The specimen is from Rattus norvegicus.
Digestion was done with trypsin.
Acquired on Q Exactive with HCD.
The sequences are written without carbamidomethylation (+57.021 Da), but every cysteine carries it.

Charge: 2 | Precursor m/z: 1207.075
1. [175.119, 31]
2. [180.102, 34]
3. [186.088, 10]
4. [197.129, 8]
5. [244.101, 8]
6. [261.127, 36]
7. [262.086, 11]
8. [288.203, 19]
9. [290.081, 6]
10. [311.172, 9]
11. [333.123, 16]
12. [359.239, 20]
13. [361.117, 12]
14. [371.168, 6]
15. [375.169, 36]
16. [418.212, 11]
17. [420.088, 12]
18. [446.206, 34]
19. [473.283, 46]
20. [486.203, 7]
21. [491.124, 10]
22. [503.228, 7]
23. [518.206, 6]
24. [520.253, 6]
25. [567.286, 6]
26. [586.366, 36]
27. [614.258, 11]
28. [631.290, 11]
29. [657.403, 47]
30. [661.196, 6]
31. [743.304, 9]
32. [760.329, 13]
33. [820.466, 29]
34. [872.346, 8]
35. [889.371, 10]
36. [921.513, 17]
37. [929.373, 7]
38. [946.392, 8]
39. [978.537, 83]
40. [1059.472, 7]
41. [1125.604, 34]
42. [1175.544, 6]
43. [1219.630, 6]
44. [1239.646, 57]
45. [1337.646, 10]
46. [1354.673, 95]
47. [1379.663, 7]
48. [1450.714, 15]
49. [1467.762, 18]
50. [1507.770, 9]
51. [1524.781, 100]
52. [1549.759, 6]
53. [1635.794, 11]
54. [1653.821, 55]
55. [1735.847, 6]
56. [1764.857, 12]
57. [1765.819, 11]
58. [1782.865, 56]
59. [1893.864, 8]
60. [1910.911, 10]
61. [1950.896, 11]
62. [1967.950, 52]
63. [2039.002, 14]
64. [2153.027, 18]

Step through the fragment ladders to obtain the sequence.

With m/z 1207.075 and charge 2+, the precursor has a neutral mass of 2412.135 Da.

We read the y series from the C-terminus, starting from water plus a proton (19.018):
y1 175.119: +156.101 = R
y2 288.203: +113.084 = L/I
y3 359.239: +71.036 = A
y4 473.283: +114.044 = N
y5 586.366: +113.083 = L/I
y6 657.403: +71.037 = A
y7 820.466: +163.063 = Y
y8 921.513: +101.047 = T
y9 978.537: +57.024 = G
y10 1125.604: +147.067 = F
y11 1239.646: +114.042 = N
y12 1354.673: +115.027 = D
y13 1467.762: +113.089 = L/I
y14 1524.781: +57.019 = G
y15 1653.821: +129.040 = E
y16 1782.865: +129.044 = E
y17 1910.911: +128.046 = Q
y18 1967.950: +57.039 = G
y20 2153.027: +185.077 = a gap that may be A + N, or G + Q (this step gives no order)
The last y ion falls 260.12 short of MH+, which corresponds to a gap that may be L/I + M(+15.99), or P + Y (this step gives no order)

Starting from a proton (1.007), the b series reads from the N-terminus:
b2 261.127: +260.120 = a gap that may be L/I + M(+15.99), or P + Y (this step gives no order)
b3 375.169: +114.042 = N
b4 446.206: +71.037 = A
b5 503.228: +57.022 = G
b6 631.290: +128.062 = Q
b7 760.329: +129.039 = E
b8 889.371: +129.042 = E
b9 946.392: +57.021 = G
b10 1059.472: +113.080 = L/I

From these steps alone: <gap 260.120>NAGQEEGLDNFGTYALNALR. I and L are not distinguished.

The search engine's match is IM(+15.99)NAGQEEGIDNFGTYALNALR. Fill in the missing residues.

The gap of 260.120 is IM(+15.99), calculated 260.119.
The peptide's calculated mass is 2412.138 Da.

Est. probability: 99%
Peak identities: 175.12 (y1) | 186.09 (int NA) | 197.13 (b2-CH4SO) | 261.13 (b2) | 262.09 (int M(+15.99)N) | 288.20 (y2) | 311.17 (b3-CH4SO) | 333.12 (int M(+15.99)NA) | 359.24 (y3) | 371.17 (int NAGQ) | 375.17 (b3) | 418.21 (a4) | 446.21 (b4) | 473.28 (y4) | 486.20 (b5-NH3) | 503.23 (b5) | 567.29 (b6-CH4SO) | 586.37 (y5) | 614.26 (b6-NH3) | 631.29 (b6) | 657.40 (y6) | 743.30 (b7-NH3) | 760.33 (b7) | 820.47 (y7) | 872.35 (b8-NH3) | 889.37 (b8) | 921.51 (y8) | 929.37 (b9-NH3) | 946.39 (b9) | 978.54 (y9) | 1059.47 (b10) | 1125.60 (y10) | 1239.65 (y11) | 1337.65 (y12-NH3) | 1354.67 (y12) | 1467.76 (y13) | 1524.78 (y14) | 1653.82 (y15) | 1764.86 (y16-H2O) | 1782.87 (y16) | 1910.91 (y17) | 1967.95 (y18) | 2153.03 (y20)